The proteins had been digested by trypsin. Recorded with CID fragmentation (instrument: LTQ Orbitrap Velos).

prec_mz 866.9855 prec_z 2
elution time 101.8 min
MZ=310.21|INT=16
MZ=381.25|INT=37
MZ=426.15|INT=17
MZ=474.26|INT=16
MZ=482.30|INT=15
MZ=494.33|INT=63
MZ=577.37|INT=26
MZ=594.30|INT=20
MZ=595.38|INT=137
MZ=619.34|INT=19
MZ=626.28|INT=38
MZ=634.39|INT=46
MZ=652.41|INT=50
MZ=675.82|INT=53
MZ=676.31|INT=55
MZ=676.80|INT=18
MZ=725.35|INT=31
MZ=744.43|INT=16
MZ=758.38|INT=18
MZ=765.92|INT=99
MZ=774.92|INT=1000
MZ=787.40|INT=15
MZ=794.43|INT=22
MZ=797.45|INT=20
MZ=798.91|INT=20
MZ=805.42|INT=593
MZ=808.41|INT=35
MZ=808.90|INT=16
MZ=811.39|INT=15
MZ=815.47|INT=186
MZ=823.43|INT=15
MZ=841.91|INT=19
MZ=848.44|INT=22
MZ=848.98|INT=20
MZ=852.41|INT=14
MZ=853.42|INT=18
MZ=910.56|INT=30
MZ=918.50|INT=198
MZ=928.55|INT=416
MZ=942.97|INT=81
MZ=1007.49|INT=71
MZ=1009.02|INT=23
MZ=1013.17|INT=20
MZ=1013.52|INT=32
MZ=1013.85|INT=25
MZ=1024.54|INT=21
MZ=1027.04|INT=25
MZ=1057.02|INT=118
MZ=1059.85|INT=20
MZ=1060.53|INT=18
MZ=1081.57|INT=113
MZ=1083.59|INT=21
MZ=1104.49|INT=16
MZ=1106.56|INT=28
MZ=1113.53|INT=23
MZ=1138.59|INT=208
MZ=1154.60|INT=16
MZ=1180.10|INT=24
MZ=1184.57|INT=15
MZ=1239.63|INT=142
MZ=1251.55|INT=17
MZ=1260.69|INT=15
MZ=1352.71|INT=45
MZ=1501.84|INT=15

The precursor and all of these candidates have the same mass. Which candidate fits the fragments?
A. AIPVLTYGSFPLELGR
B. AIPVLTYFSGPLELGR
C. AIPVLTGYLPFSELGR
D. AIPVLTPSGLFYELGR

C

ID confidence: very high
Annotation: internal-IPV (310.21); b4 (381.25); y4 (474.26); b5 (494.33); b6-18 (577.37); b6 (595.38); b7-18 (634.39); b7 (652.41); y14-18^2+ (765.92); y14^2+ (774.92); b8-18 (797.45); y7 (805.42); b8 (815.47); y8 (918.50); b9 (928.55); y9 (1081.57); y10 (1138.59); y11 (1239.63); y12 (1352.71); b14 (1501.84)